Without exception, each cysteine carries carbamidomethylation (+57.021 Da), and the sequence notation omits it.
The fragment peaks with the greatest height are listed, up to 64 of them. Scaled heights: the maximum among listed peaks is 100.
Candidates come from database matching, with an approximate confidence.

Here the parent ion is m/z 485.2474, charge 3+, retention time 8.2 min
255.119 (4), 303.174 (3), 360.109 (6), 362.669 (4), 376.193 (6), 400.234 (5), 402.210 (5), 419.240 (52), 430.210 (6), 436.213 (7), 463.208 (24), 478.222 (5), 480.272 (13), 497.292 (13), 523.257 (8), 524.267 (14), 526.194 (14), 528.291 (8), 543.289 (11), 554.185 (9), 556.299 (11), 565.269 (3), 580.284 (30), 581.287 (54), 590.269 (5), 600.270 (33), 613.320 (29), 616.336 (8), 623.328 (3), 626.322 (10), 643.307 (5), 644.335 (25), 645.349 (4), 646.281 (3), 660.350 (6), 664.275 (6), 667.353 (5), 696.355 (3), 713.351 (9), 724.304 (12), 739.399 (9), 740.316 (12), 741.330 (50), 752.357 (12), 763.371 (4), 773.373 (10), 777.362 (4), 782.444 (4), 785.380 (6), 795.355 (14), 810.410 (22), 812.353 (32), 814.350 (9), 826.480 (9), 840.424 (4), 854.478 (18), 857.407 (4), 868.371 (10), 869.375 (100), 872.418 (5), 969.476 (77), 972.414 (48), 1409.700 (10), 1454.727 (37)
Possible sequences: {"TRDGLTPLHCGAR": 0.99}
PTMs: only the fixed ones | Elemental formula: C59H100N22O19S | Monoisotopic mass: 1452.7256 Da | Bond coverage: 7 of 12 | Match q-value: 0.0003 | Protein match: Ankyrin-3 (Ank3, G5E8K5) | Order not shown by the fragments: T1-G4, G11-R13
Ions assigned:
- y3, 303.174
- y4, 463.208
- y5, 600.270
- y6, 713.351
- y7, 810.410
- b4, 430.210
- b5, 543.289
- b6, 644.335
- b8, 854.478
- b6-H2O, 626.322
- a4, 402.210
- a8, 826.480
Probable co-eluting peptide: VGACGFNSR [z=2] - y3 376.193, y5 580.284, y6 740.316, y8 868.371

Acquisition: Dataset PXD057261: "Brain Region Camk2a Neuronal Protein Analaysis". Sample origin: Mus musculus. Sample conditions: extract: BONCAT-labelled protein enrichment (DBCO beads). Protease for the digest: trypsin. Source instrument: timsTOF Pro.